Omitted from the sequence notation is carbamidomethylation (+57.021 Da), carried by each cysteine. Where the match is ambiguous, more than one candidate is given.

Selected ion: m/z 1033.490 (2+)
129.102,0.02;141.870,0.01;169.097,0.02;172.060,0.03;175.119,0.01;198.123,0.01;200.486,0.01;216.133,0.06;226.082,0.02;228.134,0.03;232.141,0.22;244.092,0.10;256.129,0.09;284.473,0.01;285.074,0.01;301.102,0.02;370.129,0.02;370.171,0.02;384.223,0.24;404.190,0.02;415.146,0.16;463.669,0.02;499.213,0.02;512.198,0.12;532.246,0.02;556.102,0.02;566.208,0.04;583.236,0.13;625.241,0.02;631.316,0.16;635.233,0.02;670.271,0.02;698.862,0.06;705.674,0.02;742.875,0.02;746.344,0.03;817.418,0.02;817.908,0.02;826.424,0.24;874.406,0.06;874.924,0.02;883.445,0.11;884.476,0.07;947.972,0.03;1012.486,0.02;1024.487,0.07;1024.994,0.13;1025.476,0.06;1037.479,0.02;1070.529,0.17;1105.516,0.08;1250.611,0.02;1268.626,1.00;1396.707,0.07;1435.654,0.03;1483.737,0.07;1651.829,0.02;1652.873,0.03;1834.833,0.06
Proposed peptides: {"[+42.0106]-EENPASKPTPVQDVQGDGR": "99%"}
Chemical formula: C85H136N26O34 | Intensity explained: 88% | Bond coverage: 15 of 18
Matched peaks:
169.10	int. PA
172.06	b1
175.12	y1
198.12	int. SK-H2O
216.13	int. SK
226.08	int. EN-H2O
228.13	int. VQ
232.14	y2
244.09	int. EN
256.13	int. PAS
301.10	b2
370.17	int. NPAS
384.22	int. PASK
404.19	y4
415.15	b3
512.20	b4
532.25	y5
566.21	b5-NH3
583.24	b5
631.32	y6
670.27	b6
698.86	y13(2+)
746.34	y7
817.42	y16-H2O(2+)
817.91	y16-NH3(2+)
826.42	y16(2+)
874.41	y8
874.92	y17-NH3(2+)
883.45	y17(2+)
947.97	y18(2+)
1024.49	precursor-H2O(2+)
1024.99	precursor-NH3(2+)
1070.53	y10
1250.61	y12-H2O
1268.63	y12
1396.71	y13
1435.65	b13
1483.74	y14
1651.83	y16
1834.83	b17

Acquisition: Organism: Homo sapiens. Peptides were fragmented with HCD.